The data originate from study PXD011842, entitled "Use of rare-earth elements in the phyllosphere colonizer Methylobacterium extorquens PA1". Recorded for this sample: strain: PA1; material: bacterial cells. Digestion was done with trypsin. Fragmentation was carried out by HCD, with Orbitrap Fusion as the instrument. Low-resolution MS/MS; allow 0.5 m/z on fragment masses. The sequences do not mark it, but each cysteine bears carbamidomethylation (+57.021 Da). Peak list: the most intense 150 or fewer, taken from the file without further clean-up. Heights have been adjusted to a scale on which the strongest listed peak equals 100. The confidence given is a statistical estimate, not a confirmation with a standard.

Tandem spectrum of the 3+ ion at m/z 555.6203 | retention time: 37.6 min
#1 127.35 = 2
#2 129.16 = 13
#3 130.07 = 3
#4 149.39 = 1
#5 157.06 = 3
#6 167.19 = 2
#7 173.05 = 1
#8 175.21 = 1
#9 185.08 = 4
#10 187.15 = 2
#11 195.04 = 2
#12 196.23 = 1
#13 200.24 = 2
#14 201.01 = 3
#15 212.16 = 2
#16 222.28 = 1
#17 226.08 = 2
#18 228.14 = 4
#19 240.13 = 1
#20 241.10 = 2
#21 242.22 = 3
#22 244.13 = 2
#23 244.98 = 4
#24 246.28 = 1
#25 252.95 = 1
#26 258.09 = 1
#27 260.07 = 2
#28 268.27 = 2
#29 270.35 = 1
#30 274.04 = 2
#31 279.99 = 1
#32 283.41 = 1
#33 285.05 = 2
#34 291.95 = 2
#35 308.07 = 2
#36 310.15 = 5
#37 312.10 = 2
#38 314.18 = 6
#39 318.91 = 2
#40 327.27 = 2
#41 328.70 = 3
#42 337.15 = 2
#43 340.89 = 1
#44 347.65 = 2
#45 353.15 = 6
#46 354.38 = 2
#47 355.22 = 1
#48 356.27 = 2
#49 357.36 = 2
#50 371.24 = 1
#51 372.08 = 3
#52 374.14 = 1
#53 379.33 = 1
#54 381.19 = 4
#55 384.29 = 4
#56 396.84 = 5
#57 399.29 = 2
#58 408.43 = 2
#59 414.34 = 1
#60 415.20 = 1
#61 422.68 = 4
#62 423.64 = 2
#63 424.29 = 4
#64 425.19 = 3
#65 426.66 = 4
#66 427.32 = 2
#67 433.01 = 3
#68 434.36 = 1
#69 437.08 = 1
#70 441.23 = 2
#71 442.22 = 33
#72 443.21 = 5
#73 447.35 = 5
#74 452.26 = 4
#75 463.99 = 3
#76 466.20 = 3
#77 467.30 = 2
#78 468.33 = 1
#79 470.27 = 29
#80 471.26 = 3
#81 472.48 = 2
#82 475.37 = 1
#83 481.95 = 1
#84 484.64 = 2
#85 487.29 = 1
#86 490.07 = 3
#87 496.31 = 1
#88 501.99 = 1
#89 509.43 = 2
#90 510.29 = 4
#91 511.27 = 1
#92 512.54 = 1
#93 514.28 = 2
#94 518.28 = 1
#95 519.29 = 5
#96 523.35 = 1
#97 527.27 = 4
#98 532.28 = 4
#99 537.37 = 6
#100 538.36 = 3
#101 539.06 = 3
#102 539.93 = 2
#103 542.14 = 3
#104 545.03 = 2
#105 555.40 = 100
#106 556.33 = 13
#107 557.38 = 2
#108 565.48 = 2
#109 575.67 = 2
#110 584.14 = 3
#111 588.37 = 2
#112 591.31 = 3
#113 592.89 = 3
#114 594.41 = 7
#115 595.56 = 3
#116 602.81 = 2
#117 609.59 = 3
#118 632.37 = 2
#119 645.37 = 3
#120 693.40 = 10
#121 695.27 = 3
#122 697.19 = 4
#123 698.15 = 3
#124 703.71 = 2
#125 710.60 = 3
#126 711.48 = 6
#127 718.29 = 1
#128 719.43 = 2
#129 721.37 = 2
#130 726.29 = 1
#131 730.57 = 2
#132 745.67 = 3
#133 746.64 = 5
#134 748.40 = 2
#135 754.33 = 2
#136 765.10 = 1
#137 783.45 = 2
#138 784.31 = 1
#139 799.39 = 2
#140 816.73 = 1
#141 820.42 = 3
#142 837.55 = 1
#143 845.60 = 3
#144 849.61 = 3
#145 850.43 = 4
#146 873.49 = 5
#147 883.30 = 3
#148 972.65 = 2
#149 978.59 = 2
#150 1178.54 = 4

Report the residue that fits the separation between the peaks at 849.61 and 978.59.
The gap is 128.98, which matches glutamate (E), residue mass 129.04.

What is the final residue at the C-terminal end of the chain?
Lysine, written K.

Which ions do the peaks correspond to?
y2+ 310.15
y3+ 447.35
y4+ 594.41
y5+ 693.40
y6++ 396.84
y7+ 849.61
y8+ 978.59
y8++ 490.07
y10+ 1178.54
b2+ 228.14
b3+ 356.27
b4+ 487.29
b8+ 873.49
b9+ 972.65
y1-H2O+ 129.16
b4-NH3+ 470.27
a2+ 200.24
b4-NH3+ isotope 471.26
y4+ isotope 595.56

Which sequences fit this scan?
VKQMEAEGVVFHYK
How sure: almost certain, 99%
Could also be: none

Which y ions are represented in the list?
y2, y3, y4, y5, y6, y7, y8 and y10.